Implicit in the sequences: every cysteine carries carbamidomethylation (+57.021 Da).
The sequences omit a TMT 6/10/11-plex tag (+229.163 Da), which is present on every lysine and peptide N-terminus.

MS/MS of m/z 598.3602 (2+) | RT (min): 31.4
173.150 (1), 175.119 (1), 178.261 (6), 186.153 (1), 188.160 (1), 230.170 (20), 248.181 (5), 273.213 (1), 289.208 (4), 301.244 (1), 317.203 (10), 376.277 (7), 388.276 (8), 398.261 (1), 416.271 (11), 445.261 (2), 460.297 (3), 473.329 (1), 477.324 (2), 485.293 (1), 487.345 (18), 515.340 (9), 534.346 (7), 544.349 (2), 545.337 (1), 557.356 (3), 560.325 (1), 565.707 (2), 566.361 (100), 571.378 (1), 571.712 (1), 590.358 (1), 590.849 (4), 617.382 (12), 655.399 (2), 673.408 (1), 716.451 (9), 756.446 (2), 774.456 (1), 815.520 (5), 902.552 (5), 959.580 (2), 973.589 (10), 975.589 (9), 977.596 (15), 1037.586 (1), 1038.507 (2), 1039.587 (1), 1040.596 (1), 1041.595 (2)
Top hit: SVVM(+15.99)GTK
Match confidence: near certain, 99%
Formula: C46[13C]8H96N10[15N]2O15S
Calculated mass: 1194.7048 Da
Precursor mass error: +0.9 ppm
Intensity explained: 71%
Cleavages seen: 6 of 6
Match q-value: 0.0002
Protein: Perilipin-4 (Plin4, A0A3L7HKZ8)
Protein's organism: Cricetulus griseus
Observed mass: 1194.706 Da
Fragment annotation: 376.277 (y1 +K); 477.324 (y2 +T); 534.346 (y3 +G); 317.203 (b1 +S); 416.271 (b2 +V); 515.340 (b3 +V); 460.297 (y2-NH3); 617.382 (y4-CH4SO); 716.451 (y5-CH4SO); 815.520 (y6-CH4SO); 398.261 (b2-H2O); 655.399 (b5-CH4SO); 756.446 (b6-CH4SO); 289.208 (a1); 388.276 (a2); 487.345 (a3); 566.361 (parent-CH4SO++); 230.170 (cleaved tag)

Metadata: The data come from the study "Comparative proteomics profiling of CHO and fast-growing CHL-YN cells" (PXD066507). The specimen is from Cricetulus griseus. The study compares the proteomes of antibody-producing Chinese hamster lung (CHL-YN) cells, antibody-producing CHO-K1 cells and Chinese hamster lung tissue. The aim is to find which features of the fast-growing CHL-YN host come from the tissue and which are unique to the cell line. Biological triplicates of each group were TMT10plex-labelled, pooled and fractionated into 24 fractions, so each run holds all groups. Sample conditions: tmt channels: CHO-K1-IgG cells, CHL-YN-IgG cells, lung tissue (triplicates); fraction: 12. Enzymatic digestion was performed using trypsin. Spectra from Orbitrap Fusion Lumos, fragmentation method HCD.